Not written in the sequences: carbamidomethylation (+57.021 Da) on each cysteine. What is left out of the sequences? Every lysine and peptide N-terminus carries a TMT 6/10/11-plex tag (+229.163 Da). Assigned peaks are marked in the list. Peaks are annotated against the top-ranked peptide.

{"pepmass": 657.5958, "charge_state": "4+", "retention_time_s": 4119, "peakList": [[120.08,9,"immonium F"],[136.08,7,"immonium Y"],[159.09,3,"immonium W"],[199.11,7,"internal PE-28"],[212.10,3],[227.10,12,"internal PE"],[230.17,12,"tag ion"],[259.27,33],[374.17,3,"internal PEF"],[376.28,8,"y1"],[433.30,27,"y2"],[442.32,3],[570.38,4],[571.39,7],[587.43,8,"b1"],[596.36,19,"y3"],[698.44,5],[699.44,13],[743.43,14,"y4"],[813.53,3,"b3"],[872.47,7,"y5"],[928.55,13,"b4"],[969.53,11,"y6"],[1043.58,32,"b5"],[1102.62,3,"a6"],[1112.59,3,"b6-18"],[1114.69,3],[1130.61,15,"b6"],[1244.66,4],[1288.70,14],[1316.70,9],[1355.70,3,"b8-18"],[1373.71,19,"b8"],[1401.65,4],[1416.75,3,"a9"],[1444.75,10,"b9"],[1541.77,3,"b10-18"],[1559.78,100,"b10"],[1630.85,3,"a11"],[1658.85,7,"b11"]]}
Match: KPEDDSWGADVPEFYGK - firm, 99%
Error: +0.7 ppm
Intensity explained: 78%
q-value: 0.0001
From protein: scyllo-inositol 2-dehydrogenase (NADP(+)) IolW (iolW, O32223)
Stretches of unproven order: P2-E3, W7-G8

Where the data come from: Derived from Bacillus subtilis PY79. Conditions of this sample: strain: PY79; material: mature spores; extract: high pH reversed-phase peptide fraction; fraction: 4. The peptides result from digestion with trypsin. Note that the instrument was Orbitrap Fusion.